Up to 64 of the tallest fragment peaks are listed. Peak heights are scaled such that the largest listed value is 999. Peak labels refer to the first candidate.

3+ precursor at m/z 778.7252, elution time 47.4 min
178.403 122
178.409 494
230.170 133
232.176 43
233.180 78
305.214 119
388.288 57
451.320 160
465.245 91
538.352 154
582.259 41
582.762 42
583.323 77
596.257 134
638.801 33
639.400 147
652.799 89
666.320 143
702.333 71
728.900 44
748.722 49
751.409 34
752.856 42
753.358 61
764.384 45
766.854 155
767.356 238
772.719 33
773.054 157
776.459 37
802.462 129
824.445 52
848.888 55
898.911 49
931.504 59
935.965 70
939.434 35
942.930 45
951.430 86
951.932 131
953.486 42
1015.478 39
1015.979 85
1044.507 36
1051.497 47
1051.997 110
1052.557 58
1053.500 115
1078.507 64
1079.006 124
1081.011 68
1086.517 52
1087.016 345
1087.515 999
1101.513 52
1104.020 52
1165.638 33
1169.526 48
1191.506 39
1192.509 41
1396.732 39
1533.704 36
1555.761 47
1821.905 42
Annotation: no ion series assigned
Proposed peptide: no reliable match
Precursor neutral mass: 2333.154 Da

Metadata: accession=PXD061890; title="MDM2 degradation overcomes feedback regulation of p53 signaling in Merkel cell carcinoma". The sample was taken from Homo sapiens. The proteins had been digested by trypsin. The fragmentation method was HCD, and the measurements were made on Orbitrap Fusion Lumos.